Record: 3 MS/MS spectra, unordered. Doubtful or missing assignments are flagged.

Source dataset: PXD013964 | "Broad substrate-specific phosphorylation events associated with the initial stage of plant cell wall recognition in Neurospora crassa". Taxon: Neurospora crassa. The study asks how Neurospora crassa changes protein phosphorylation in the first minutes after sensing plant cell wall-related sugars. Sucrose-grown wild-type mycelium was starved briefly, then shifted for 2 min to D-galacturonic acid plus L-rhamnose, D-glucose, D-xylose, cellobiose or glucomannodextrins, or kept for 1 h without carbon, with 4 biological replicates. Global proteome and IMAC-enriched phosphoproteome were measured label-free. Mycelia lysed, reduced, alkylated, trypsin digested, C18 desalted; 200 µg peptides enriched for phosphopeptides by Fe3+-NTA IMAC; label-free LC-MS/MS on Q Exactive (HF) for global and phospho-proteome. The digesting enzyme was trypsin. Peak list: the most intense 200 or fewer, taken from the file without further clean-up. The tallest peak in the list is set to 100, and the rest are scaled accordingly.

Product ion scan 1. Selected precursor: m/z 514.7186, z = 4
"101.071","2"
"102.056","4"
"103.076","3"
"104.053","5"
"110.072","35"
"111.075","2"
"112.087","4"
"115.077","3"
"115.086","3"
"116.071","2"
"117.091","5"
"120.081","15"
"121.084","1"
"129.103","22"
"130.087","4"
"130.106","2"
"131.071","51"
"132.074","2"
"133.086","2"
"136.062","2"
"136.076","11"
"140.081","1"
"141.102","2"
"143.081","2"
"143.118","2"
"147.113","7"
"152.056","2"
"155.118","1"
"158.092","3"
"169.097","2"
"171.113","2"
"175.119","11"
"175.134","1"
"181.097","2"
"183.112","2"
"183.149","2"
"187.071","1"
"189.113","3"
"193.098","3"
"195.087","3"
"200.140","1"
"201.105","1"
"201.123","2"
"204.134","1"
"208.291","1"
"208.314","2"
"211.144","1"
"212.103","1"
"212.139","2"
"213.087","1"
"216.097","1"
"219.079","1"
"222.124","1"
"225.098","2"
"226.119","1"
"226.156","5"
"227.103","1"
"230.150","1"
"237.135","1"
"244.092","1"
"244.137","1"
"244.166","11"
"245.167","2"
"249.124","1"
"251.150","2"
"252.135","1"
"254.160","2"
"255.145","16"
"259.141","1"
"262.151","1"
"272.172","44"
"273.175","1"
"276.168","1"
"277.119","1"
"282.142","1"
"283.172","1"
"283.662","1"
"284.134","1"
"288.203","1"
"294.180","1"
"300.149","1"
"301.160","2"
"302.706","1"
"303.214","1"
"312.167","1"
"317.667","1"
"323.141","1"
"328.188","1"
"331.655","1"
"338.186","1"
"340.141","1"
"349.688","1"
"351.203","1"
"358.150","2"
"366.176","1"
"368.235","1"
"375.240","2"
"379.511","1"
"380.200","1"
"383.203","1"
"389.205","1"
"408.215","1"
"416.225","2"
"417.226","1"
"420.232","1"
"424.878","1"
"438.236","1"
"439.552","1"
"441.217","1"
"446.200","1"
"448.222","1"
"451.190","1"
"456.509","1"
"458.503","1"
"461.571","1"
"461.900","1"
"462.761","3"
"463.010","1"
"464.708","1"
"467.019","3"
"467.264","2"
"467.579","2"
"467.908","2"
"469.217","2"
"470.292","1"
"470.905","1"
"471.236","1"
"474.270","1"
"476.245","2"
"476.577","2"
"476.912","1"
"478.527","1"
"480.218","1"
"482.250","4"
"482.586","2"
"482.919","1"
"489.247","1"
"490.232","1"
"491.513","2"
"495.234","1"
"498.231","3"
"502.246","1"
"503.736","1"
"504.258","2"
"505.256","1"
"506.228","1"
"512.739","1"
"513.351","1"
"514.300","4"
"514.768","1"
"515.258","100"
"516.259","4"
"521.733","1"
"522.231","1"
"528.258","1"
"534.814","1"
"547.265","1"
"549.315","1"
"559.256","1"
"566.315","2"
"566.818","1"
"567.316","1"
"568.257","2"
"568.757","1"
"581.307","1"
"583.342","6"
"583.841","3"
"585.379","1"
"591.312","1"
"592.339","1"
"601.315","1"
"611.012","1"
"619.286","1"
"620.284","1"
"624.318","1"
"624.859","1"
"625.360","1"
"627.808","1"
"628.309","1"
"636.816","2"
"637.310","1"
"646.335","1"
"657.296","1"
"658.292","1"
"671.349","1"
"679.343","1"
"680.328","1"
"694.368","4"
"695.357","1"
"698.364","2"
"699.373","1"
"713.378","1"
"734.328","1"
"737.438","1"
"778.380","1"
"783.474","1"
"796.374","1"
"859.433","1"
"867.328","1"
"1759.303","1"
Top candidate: no confident match

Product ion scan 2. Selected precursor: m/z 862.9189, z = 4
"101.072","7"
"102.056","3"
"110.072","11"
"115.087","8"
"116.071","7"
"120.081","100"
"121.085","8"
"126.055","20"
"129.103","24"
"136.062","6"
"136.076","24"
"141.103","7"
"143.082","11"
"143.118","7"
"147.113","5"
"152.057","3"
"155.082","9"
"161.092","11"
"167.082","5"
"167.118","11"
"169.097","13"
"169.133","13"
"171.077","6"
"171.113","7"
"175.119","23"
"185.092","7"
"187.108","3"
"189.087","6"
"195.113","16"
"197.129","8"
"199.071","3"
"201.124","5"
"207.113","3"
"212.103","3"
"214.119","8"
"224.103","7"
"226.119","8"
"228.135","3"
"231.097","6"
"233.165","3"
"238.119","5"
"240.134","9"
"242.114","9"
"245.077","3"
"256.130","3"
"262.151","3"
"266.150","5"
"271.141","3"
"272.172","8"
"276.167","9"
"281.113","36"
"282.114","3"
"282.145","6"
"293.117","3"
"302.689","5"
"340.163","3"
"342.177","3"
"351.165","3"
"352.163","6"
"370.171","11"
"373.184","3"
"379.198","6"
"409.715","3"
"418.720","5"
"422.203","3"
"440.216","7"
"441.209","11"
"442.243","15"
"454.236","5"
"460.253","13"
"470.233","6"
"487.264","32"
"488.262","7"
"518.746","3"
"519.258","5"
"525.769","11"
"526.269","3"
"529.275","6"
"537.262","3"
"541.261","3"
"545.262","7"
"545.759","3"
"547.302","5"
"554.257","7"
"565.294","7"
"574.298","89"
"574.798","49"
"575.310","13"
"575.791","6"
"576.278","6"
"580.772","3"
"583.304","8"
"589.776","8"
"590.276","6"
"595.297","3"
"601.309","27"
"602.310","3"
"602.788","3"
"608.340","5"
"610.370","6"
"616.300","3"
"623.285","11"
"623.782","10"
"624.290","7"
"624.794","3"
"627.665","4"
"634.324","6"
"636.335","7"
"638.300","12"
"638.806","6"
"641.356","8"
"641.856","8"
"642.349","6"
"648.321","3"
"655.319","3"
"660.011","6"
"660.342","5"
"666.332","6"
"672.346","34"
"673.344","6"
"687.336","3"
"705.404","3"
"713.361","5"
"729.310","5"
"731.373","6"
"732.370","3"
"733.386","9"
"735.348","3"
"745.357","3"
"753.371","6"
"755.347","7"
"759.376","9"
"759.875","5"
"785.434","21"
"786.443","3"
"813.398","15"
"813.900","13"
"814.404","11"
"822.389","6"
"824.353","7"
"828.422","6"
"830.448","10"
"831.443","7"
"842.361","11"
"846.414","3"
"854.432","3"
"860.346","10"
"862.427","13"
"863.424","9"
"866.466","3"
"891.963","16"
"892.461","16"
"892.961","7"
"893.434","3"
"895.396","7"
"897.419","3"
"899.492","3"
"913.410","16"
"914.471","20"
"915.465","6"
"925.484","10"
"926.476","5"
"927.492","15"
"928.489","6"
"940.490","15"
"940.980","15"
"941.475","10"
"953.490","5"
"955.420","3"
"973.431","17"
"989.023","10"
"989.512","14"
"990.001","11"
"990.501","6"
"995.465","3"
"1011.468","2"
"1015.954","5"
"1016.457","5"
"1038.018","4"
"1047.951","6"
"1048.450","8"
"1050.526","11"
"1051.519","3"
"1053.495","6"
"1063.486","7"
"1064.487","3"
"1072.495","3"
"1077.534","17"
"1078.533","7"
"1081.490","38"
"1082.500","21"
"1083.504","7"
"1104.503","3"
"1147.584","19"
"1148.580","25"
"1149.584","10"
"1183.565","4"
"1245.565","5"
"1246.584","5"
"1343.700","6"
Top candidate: STASSPSHSAPAPPPPPPPSSAPVPPSLSHS(+79.97)PSTR with an M+2 precursor [fairly confident] / STASSPSHSAPAPPPPPPPSSAPVPPSLSHSPS(+79.97)TR with an M+2 precursor [doubtful]
Positional isomers that this scan does not fully resolve.
Monoisotopic mass: 3445.6304 Da
Taxon: Neurospora crassa
Peaks accounted for, taking the likeliest candidate: 574.30 [y_11-H3PO4++]; 574.80 [y_11-H3PO4++ 13C]; 1081.49 [b_12+]; 1148.58 [y_11-H3PO4+ 13C]; 175.12 [y_1+]; 1082.50 [b_12+ 13C]; 1147.58 [y_11-H3PO4+]; 913.41 [b_10+]; 891.96 [y_18-H3PO4++]; 892.46 [y_18-H3PO4++ 13C]; 940.49 [y_19-H3PO4++]; 442.24 [y_4-H2O+]; 460.25 [y_4+]; 638.30 [b_14++]; 1050.53 [y_10-H3PO4+]; 525.77 [y_10-H3PO4++]; 161.09 [a_2+]; 623.29 [y_11++]; 110.07 [Imm-H]; 842.36 [b_9+]; 623.78 [y_11++ 13C]; 1149.58 [y_11-H3PO4+ 13C2]; 242.11 [b_3-H2O+]; 276.17 [y_2+]; 240.13 [int(APA)]; 589.78 [b_13++]; 895.40 [b_10-H2O+]; 824.35 [b_9-H2O+]; 1063.49 [b_12-H2O+]; 1083.50 [b_12+ 13C2]; 892.96 [y_18-H3PO4++ 13C2]; 440.22 [int(PPSSA)]; 1053.50 [a_12+]; 282.15 [int(PPS)]; 529.28 [y_5-H3PO4+]; 171.08 [b_2-H2O+]; 1343.70 [y_13-H3PO4+]; 666.33 [y_6-H3PO4+]; 189.09 [b_2+]; 753.37 [y_7-H3PO4+]; 379.20 [int(PPPS)]; 590.28 [b_13++ 13C]; 638.81 [b_14++ 13C]; 238.12 [int(SAP-H2O)]; 1245.57 [y_11+]; 266.15 [int(PAP)]; 580.77 [b_13-H2O++]; 526.27 [y_10-H3PO4++ 13C]; 1064.49 [b_12-H2O+ 13C]; 256.13 [int(SAP)]; 735.35 [b_16++]

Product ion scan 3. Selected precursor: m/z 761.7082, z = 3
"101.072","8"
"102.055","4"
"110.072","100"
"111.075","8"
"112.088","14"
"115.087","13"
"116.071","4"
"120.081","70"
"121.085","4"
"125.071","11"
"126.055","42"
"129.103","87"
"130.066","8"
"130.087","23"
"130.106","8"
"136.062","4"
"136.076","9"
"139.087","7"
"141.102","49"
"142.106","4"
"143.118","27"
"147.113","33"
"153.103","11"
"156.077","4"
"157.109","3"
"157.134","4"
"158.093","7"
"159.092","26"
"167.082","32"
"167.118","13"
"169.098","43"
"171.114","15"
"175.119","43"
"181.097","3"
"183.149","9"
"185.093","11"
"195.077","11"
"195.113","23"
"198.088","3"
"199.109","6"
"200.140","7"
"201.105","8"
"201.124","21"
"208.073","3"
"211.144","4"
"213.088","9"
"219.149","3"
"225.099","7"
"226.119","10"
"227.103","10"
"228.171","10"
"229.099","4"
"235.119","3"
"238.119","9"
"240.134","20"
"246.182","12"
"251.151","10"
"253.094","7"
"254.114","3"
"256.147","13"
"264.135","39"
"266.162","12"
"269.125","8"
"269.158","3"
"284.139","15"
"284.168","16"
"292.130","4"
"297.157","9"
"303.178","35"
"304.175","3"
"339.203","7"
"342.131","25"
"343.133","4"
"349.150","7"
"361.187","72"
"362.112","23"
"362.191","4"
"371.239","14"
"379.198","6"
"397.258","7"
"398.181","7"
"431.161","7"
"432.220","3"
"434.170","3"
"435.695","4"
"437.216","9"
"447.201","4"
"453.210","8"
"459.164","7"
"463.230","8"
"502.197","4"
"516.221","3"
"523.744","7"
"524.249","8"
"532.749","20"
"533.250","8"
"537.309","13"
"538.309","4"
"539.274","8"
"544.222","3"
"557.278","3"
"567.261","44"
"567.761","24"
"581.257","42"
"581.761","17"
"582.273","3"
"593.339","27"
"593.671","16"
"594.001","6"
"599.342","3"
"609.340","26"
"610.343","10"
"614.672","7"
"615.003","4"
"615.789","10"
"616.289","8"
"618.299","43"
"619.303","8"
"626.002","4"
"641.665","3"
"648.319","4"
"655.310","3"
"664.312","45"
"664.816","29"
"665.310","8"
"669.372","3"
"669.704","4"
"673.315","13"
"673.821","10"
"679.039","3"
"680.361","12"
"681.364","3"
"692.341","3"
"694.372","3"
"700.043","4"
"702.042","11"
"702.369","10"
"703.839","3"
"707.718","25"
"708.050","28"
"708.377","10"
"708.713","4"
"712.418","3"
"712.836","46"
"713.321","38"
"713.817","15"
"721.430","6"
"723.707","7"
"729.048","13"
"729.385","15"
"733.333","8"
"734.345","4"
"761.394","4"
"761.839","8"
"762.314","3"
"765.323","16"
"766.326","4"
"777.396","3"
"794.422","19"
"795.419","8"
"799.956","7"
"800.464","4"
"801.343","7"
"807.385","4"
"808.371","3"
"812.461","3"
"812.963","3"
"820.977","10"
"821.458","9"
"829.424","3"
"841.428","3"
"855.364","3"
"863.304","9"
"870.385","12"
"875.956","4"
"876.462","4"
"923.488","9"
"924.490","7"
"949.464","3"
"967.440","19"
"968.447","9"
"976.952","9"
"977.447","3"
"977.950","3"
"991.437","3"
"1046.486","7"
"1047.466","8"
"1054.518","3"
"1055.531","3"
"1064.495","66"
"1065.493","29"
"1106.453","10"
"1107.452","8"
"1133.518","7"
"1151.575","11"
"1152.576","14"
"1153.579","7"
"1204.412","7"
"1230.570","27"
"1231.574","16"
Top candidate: GILKHTNSNSPSPS(+79.97)PRPAEGR with an M+1 precursor [doubtful]
Peaks accounted for: 110.07 [Imm-H]; 361.19 [y_3+]; 567.26 [y_10++]; 175.12 [y_1+]; 143.12 [a_2+]; 1230.57 [y_11+]; 567.76 [y_10++ 13C]; 1231.57 [y_11+ 13C]; 171.11 [b_2+]; 112.09 [Imm-R-NH3]; 153.10 [b_2-H2O+]; 615.79 [y_11++]; 616.29 [y_11++ 13C]; 524.25 [y_9++ 13C]; 111.08 [Imm-H 13C]; 523.74 [y_9++]; 1046.49 [y_9+]; 1133.52 [y_10+]; 158.09 [y_1-NH3+]; 362.19 [y_3+ 13C]; 102.06 [Imm-E]; 181.10 [y_3++]; 157.11 [y_1-H2O+]; 432.22 [y_4+]